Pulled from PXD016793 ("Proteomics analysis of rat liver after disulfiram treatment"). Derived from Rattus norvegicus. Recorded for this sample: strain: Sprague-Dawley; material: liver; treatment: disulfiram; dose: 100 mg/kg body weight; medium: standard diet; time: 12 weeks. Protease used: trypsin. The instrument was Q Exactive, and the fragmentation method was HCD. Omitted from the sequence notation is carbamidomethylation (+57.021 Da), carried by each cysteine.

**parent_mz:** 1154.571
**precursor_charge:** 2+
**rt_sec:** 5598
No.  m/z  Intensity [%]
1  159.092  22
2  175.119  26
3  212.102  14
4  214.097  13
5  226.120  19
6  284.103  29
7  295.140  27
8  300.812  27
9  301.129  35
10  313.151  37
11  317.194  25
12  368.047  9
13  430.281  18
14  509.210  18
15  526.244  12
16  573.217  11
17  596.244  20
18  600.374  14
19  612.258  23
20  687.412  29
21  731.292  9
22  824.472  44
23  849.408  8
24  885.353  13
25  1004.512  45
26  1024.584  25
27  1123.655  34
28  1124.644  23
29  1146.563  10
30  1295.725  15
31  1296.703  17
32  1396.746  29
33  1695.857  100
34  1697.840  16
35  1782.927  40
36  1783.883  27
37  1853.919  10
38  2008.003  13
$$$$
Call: WNPGASPSDTGDVSIHSGIIAAR (confident, 99%)
Elemental formula: C99H154N30O34; Matched intensity: 76%; Bonds covered: 14 of 22; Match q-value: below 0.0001; Protein match: Glycogen debranching enzyme (Agl, A6HVA9); Protein positions: 680-702; Taxon: Rattus norvegicus; Neutral mass: 2307.127 Da; Residues whose order the peaks leave open: W1-N2, P3-G4, P7-D9, G11-D12, S14-I15, G18-I19
Fragment matches:
159.09 → imm. W
175.12 → y1+
212.10 → internal NP
226.12 → internal PGA
284.10 → b2-NH3+
301.13 → b2+
313.15 → internal PGAS
317.19 → y3+
430.28 → y4+
509.21 → b5-NH3+
526.24 → b5+
573.22 → internal PSDTGD
596.24 → b6-NH3+
600.37 → y6+
687.41 → y7+
824.47 → y8+
1004.51 → y21++
1024.58 → y10+
1123.66 → y11+
1295.73 → y13+
1396.75 → y14+
1695.86 → y17+
1782.93 → y18+
1853.92 → y19+
2008.00 → y21+